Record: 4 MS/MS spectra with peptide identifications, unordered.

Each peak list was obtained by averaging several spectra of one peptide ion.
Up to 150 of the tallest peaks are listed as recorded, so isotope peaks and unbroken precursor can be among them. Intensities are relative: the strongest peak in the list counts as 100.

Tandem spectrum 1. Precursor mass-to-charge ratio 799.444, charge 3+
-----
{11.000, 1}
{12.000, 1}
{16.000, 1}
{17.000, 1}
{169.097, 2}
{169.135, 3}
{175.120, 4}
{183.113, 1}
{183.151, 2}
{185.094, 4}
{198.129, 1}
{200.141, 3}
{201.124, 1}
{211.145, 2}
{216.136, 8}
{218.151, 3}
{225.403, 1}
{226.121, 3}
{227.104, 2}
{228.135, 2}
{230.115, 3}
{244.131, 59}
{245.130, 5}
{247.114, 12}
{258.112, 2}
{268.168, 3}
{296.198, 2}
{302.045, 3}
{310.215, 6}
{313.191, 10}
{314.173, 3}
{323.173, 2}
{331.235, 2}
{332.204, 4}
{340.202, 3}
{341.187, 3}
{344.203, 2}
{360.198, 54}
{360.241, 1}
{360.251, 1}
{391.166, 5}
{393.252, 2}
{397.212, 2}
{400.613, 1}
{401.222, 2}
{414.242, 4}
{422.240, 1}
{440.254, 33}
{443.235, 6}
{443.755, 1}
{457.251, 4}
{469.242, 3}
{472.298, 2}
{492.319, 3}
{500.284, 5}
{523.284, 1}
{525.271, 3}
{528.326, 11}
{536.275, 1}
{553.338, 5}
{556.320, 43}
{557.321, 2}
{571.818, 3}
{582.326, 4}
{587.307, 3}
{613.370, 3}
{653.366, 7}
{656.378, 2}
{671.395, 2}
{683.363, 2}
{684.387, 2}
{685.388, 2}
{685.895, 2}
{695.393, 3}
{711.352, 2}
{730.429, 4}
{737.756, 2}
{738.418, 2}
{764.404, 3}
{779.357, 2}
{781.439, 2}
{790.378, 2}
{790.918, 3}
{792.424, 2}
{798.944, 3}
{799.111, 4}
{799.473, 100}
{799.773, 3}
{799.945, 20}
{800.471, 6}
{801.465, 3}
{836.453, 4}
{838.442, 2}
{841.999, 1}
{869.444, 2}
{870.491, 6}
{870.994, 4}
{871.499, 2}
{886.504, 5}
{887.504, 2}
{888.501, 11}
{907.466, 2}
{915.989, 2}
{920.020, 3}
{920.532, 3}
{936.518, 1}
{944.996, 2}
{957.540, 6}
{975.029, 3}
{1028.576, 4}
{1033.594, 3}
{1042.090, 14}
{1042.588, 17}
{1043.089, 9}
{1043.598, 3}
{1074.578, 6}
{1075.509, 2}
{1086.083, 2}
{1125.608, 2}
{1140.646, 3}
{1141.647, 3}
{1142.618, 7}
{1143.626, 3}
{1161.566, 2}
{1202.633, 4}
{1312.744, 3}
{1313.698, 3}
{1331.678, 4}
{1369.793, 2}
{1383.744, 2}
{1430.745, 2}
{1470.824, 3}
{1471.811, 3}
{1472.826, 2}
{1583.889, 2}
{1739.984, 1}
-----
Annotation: y2+ (218.15), y3+ (331.24), y8+ (886.50), y8++ (443.76), y9+ (957.54), y10+ (1028.58), y13+ (1313.70), b2+ (185.09), b3+ (313.19), b6+ (656.38), b12+ (1140.65), b23++ (1125.61), y2-H2O+ (200.14), y2-NH3+ (201.12), y6-NH3+ (685.39), b7-H2O+ (695.39), b17-NH3++ (790.92), y8+ M+1 (887.50), b12+ M+1 (1141.65)
ID: PSKPFVGVLSAGIN[Deamidated]AASPNKELAK
ID confidence: strong
Modified residues: deamidation on N14
Share of listed intensity explained: 8%
Bond coverage: 11 of 23
Protein match: Maltose/maltodextrin-binding periplasmic protein (malE, P0AEX9)

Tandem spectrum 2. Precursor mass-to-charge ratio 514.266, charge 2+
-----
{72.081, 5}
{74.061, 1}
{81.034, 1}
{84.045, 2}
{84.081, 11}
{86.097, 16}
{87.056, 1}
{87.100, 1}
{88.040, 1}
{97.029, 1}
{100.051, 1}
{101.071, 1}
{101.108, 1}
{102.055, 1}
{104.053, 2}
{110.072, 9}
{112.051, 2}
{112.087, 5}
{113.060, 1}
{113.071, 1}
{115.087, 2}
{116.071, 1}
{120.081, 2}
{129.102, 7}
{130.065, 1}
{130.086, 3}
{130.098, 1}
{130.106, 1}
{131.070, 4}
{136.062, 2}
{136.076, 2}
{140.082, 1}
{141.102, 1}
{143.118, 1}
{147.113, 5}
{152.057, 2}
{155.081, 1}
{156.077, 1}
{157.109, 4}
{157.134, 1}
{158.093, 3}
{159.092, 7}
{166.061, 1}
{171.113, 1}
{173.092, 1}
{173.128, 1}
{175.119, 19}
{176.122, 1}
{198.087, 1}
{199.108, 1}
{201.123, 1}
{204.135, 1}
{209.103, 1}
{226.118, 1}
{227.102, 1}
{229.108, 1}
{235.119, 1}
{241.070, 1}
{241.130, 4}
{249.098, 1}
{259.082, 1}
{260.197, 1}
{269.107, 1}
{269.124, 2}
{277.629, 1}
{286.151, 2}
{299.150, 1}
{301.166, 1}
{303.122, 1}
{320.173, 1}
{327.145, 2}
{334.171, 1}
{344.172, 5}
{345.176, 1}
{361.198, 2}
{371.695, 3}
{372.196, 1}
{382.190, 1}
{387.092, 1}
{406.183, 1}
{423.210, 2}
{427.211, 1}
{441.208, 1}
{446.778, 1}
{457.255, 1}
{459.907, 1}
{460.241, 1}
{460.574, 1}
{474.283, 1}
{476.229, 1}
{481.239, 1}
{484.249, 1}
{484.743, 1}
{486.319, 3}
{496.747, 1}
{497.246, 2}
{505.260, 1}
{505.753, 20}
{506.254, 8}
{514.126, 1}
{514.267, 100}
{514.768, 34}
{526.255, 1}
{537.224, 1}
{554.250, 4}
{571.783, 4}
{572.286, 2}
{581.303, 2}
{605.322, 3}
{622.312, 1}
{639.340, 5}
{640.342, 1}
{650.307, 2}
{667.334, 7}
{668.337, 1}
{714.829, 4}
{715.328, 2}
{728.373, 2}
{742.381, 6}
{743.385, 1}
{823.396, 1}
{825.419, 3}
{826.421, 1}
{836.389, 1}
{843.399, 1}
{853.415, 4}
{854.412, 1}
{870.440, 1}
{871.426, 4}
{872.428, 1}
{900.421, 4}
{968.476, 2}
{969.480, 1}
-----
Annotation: y1+ (175.12), y2+ (361.20), y3+ (474.28), y4+ (605.32), y5+ (742.38), y5++ (371.70), y6+ (871.43), b2+ (286.15), b3+ (423.21), b4+ (554.25), b4++ (277.63), b5+ (667.33), b5++ (334.17), b6+ (853.42), b6++ (427.21), y1-H2O+ (157.11), y1-NH3+ (158.09), y2-NH3+ (344.17), y3-NH3+ (457.26), b2-NH3+ (269.12), b3-NH3+ (406.18), b4-NH3+ (537.22), b5-NH3+ (650.31), b6-NH3+ (836.39), a4+ (526.26), a5+ (639.34), a6+ (825.42), precursor-H2O++ (505.26), precursor-NH3++ (505.75), precursor++ (514.27), internal-HM (269.11), internal-HMI (382.19), immonium E-H2O (84.05), immonium L/I (86.10), immonium E (102.06), immonium M (104.05), immonium H (110.07), immonium R-NH3 (112.09), immonium W (159.09), immonium L/I M+1 (87.10), y1+ M+1 (176.12), y2-NH3+ M+1 (345.18), y5++ M+1 (372.20), precursor-NH3++ M+1 (506.25), precursor++ M+1 (514.77), a5+ M+1 (640.34), b5+ M+1 (668.34), y5+ M+1 (743.39), a6+ M+1 (826.42), b6+ M+1 (854.41), y6+ M+1 (872.43)
ID: REHMIWR
ID confidence: very strong
Modified residues: none
Share of listed intensity explained: 71%
Bond coverage: 6 of 6

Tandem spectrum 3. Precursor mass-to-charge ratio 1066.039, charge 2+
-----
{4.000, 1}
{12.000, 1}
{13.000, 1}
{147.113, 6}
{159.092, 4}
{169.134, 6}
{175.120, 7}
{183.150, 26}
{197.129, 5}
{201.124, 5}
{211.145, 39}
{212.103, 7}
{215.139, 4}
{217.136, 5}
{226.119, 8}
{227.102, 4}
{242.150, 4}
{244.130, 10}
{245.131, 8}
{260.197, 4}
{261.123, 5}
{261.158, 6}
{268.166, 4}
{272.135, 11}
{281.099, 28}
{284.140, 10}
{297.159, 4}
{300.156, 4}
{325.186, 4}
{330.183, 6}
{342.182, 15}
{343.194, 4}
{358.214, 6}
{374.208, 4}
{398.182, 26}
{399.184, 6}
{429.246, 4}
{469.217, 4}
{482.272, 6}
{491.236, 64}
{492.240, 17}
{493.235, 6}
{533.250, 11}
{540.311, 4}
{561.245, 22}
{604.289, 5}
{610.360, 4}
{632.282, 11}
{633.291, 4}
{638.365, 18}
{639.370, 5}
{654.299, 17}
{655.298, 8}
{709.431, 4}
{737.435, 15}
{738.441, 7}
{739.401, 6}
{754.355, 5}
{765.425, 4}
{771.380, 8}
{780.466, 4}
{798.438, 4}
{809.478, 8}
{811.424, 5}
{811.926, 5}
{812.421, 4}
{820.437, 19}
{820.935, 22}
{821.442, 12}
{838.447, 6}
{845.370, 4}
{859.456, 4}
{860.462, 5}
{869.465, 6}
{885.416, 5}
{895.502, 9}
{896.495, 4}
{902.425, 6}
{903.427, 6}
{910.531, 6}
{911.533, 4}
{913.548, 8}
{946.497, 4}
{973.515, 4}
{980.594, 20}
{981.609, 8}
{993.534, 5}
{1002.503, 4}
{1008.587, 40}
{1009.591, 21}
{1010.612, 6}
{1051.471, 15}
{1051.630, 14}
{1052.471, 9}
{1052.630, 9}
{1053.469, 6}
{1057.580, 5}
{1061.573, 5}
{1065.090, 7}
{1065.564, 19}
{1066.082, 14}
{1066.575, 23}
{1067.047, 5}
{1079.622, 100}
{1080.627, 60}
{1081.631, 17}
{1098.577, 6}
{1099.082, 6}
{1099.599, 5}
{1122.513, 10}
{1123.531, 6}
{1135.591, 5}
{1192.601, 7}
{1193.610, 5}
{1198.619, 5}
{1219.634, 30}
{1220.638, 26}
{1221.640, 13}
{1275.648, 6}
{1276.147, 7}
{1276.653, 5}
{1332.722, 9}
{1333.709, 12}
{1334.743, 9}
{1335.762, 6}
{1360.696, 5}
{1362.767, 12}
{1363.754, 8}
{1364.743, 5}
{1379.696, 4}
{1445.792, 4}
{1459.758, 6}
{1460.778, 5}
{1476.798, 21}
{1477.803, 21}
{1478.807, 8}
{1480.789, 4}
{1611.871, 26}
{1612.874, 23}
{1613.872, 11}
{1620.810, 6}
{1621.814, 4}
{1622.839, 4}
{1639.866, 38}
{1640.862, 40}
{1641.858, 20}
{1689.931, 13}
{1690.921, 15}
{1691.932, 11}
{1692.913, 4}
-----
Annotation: y2+ (281.10), y4+ (491.24), y5+ (654.30), b2+ (272.14), b4+ (482.27), b6+ (638.37), b7+ (737.44), b9+ (895.50), b10+ (1008.59), b11+ (1079.62), b11++ (540.31), b13+ (1362.77), b14+ (1477.80), b14++ (739.40), b15++ (820.94), b16++ (869.47), b14-H2O+ (1459.76), b15-H2O+ (1622.84), b16-H2O++ (860.46), a6+ (610.36), a7+ (709.43), a10+ (980.59), a11+ (1051.63), internal-PLG (268.17), internal-PLM (342.18), internal-ASIA (343.19), internal-YPL (374.21), immonium W (159.09), y4+ M+1 (492.24), y4+ M+2 (493.24), b6+ M+1 (639.37), y5+ M+1 (655.30), b7+ M+1 (738.44), b15++ M+1 (821.44), b9+ M+1 (896.50), a10+ M+1 (981.61), b10+ M+1 (1009.59), a11+ M+1 (1052.63), b11+ M+1 (1080.63), b11+ M+2 (1081.63), b13+ M+1 (1363.75), b13+ M+2 (1364.74), b14-H2O+ M+1 (1460.78), b14+ M+1 (1478.81)
ID: RDPLGVVASIAPWN[Deamidated]YPLMM
ID confidence: very strong
Modified residues: deamidation on N14
Share of listed intensity explained: 41%
Bond coverage: 12 of 18
Protein match: Gamma-aminobutyraldehyde dehydrogenase (patD, P77674)

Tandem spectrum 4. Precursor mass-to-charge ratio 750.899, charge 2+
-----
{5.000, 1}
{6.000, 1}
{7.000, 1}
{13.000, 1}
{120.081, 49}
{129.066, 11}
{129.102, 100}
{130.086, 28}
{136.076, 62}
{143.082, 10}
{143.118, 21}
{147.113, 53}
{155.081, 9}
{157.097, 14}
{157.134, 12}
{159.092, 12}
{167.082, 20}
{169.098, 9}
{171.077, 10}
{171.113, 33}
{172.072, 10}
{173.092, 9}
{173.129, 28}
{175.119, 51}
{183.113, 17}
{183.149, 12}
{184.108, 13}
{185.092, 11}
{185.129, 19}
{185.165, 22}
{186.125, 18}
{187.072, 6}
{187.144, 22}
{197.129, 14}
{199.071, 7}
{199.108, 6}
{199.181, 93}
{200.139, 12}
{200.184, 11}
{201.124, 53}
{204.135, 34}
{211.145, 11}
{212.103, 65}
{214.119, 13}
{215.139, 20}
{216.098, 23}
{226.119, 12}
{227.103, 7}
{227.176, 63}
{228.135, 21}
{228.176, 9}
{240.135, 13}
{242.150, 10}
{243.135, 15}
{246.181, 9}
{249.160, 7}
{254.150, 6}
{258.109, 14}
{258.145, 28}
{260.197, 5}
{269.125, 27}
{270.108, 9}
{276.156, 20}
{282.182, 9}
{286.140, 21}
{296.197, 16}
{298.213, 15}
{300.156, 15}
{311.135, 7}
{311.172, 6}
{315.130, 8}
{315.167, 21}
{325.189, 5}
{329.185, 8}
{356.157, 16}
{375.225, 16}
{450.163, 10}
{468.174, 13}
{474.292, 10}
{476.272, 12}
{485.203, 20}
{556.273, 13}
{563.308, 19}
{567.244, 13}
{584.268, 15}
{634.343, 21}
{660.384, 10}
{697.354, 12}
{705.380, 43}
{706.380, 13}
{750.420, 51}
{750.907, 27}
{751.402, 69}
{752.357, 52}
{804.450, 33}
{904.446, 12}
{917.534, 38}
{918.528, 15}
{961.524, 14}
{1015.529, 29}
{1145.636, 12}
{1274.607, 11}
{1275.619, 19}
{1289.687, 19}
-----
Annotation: y1+ (147.11), y2+ (276.16), y3+ (375.23), y4+ (476.27), y5+ (563.31), y6+ (634.34), y7+ (705.38), y8+ (804.45), y9+ (917.53), y11+ (1145.64), y13+ (1289.69), b2+ (212.10), b3+ (269.13), b4+ (356.16), b5+ (485.20), b6+ (584.27), b7+ (697.35), y1-H2O+ (129.10), y1-NH3+ (130.09), y2-H2O+ (258.15), b5-NH3+ (468.17), b6-NH3+ (567.24), a2+ (184.11), a6+ (556.27), precursor++ (750.91), internal-VAA (242.15), internal-VAAS (329.19), y7+ M+1 (706.38), y9+ M+1 (918.53)
ID: PNGSEVLVAASTVEK
ID confidence: very strong
Modified residues: none
Share of listed intensity explained: 34%
Bond coverage: 13 of 14
Protein match: Large ribosomal subunit protein uL18 (rplR, P0C018)

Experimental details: The sample is from Escherichia coli. Note that fragmentation was by HCD.